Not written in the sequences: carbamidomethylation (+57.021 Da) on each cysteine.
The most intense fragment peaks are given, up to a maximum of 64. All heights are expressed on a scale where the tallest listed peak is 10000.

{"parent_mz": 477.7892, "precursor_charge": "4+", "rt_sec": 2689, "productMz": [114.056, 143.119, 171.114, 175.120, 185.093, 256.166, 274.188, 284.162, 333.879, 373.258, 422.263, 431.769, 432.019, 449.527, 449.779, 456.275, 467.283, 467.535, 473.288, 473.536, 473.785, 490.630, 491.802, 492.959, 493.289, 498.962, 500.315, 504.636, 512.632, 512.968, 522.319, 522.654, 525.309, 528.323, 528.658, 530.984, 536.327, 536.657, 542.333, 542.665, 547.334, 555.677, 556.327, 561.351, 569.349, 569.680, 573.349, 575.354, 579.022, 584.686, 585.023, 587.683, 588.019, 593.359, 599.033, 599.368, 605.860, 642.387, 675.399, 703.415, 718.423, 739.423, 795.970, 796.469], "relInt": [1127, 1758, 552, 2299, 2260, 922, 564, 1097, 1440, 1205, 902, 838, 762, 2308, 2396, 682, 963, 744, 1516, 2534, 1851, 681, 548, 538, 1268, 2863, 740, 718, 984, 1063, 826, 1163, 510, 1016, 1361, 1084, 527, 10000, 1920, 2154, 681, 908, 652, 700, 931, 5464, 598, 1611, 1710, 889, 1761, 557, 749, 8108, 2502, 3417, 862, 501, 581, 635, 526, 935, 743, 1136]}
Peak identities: y1 +R (175.120), y2 +V (274.188), y3 +V (373.258), y7^2 (422.263), y8^2 +R (500.315), y8^3 (333.879), y12^3 (504.636), y13^3 +L (542.333), y14^3 +V (575.354), y14^4 (431.769), y15^3 +A (599.033), y15^4 (449.527), b1 +(ac)-A (114.056), b2 +A (185.093), b3 +V (284.162), b5 +LQ (525.309), b13^3 (512.632), y8-NH3^2 (491.802), y9-NH3^2 (556.327), y10-NH3^2 (605.860), a3 (256.166), precursor-H2O^4 (473.288), precursor-NH3^4 (473.536), y14^4 iso1 (432.019), y15^4 iso1 (449.779), precursor-NH3^4 iso1 (473.785), b13^3 iso1 (512.968), y13^3 iso1 (542.665), y15^3 iso1 (599.368)
Proposed peptide: (ac)-AAVLQRVERLSNRVVR
How sure: confident, 99%
Next best: none in contention
Modifications: acetylation on the N-terminus
Theoretical neutral mass: 1907.1177 Da
Mass error: +5.2 ppm
Bonds covered: 10 of 15
Protein match: Endoribonuclease LACTB2 (LACTB2, Q53H82)
Protein positions: 2-17
Stretches of unproven order: R6-E8, L10-R13

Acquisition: Organism of origin: Homo sapiens. Protein digestion was performed with trypsin. Fragmentation | HCD.